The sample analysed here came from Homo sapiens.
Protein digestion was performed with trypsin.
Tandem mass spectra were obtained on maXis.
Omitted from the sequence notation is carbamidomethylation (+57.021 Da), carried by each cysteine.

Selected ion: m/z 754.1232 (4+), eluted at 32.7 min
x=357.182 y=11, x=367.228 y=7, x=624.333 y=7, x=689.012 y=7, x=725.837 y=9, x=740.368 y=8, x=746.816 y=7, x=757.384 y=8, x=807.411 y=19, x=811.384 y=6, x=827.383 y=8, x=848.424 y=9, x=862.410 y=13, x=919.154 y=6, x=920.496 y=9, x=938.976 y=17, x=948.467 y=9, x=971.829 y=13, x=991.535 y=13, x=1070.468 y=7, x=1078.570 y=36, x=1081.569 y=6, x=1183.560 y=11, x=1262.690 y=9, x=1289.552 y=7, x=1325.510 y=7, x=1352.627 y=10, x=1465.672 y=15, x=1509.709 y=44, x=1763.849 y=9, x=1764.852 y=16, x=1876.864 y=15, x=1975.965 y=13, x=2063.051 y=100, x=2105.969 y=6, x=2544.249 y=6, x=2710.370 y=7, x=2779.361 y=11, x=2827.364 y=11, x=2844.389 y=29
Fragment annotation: 807.411: y7; 920.496: y8; 991.535: y9; 1078.570: y10; 1262.690: y12; 2544.249: y24; 948.467: y27^3; 357.182: b4; 757.384: b8; 2710.370: y26-H2O
Match: VADALTN[Deamidated]AVAHVDDM[Oxidation]PNALSALSDLHAHK
Confidence: tentative, 55%
Other contenders: VADALTN[Deamidated]AVAHVDDMP[Oxidation]NALSALSDLHAHK, doubtful, 15%; VADALTNAVAHVDDM[Oxidation]PN[Deamidated]ALSALSDLHAHK, doubtful, 10%
Localization is not certain.
Observed mass: 3012.464 Da